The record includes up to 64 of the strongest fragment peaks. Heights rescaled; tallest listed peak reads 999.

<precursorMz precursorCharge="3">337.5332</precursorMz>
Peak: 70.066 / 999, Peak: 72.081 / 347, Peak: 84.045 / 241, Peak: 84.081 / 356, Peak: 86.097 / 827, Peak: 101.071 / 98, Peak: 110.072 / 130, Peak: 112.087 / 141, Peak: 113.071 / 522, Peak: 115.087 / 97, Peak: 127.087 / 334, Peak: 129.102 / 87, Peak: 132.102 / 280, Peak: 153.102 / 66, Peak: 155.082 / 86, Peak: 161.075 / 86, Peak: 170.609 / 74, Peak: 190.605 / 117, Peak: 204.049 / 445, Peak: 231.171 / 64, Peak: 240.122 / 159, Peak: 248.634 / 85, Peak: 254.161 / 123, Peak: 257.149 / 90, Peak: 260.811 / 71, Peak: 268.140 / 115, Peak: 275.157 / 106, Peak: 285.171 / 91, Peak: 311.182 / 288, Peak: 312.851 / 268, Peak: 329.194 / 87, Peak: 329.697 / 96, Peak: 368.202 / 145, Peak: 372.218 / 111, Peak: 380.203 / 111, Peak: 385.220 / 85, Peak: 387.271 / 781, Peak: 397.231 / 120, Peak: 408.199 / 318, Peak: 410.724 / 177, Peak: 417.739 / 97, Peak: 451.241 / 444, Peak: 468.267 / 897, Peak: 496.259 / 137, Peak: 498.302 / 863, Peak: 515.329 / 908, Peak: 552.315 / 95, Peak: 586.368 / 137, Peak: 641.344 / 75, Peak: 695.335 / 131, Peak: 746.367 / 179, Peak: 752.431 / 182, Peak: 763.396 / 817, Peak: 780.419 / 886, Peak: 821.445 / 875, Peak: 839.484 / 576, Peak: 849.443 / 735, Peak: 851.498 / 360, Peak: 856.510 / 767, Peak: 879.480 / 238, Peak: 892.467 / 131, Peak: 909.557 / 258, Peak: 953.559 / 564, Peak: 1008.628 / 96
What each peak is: imm. P at 70.066; y4 at 515.329; a5 at 468.267; b7 at 780.419; y4-NH3 at 498.302; imm. L/I at 86.097; b7-NH3 at 763.396; y3 at 387.271; y7 at 856.510; y7-NH3 at 839.484; y8 at 953.559; a8 at 851.498; imm. V at 72.081; a2 at 127.087; b4-NH3 at 408.199; b3 at 311.182; y1 at 132.102; imm. Q-NH3 at 84.045; b8 at 879.480; a7 at 752.431; b5-NH3++ at 240.122; int. PRN at 368.202; imm. R-NH3 at 112.087; b5 at 496.259; y5 at 586.368; int. PR at 254.161; imm. Q at 101.071; y5-NH3++ at 285.171; b2 at 155.082; b5++ at 248.634; y2 at 231.171
Possible peptides:
1. GPRNAQRVL 0.99
PTMs: none
Theoretical neutral mass: 1009.5781 Da
Error: -0.3 ppm
Intensity explained: 66%
Backbone bonds with an ion: 8 of 8
Species: Homo sapiens
Precursor neutral mass: 1009.578 Da
Residues whose order the peaks leave open: none

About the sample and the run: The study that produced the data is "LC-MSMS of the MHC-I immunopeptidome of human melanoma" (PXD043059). The sample analysed here came from Homo sapiens. The sample: extract: MHC class I immunoprecipitated peptides. The peptides were measured without protease digestion. Measurements were performed with orbitrap as the instrument.